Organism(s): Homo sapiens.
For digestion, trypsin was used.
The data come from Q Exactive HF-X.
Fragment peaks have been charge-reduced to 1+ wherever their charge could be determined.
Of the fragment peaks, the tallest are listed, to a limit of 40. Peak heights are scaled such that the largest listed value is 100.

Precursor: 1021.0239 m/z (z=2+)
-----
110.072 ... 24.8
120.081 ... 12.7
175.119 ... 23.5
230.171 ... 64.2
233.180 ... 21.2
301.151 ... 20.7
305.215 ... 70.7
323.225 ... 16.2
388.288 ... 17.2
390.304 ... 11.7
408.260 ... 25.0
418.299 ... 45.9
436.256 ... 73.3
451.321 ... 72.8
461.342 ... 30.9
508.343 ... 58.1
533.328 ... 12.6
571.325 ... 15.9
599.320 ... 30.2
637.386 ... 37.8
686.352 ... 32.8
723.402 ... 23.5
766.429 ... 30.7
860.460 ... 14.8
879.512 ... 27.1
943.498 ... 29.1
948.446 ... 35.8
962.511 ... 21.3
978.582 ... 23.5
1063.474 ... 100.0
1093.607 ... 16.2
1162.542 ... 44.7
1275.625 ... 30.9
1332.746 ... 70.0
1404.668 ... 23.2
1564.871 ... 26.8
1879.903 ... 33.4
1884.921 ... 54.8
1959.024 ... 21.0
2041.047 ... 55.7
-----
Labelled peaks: 451.321 [y1 +K[+304.2071]], 508.343 [y2 +G], 637.386 [y3 +E], 766.429 [y4 +E], 879.512 [y5 +L], 978.582 [y6 +V], 1093.607 [y7 +D], 436.256 [b1 +[+304.2071]-M], 599.320 [b2 +Y], 686.352 [b3 +S], 948.446 [b5 +FD], 1063.474 [b6 +D], 1162.542 [b7 +V], 1275.625 [b8 +L], 1404.668 [b9 +E], 408.260 [a1], 571.325 [a2], 2041.047 [p], 120.081 [imm(F)], 305.215 [tag ion]
Match: [+304.2071]-MYSFDDVLEEGK[+304.2071], 99%
Modified residues: a TMTpro tag on the N-terminus and a TMTpro tag on K12
Chemical formula: C79[13C]14H143N15[15N]4O29S
Calculated monoisotopic mass: 2040.0371 Da
Intensity explained: 58%
Backbone bonds with an ion: 10 of 11
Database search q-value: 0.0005
From protein: LIM domain only protein 7 (LMO7, Q8WWI1)
Neutral mass: 2040.033 Da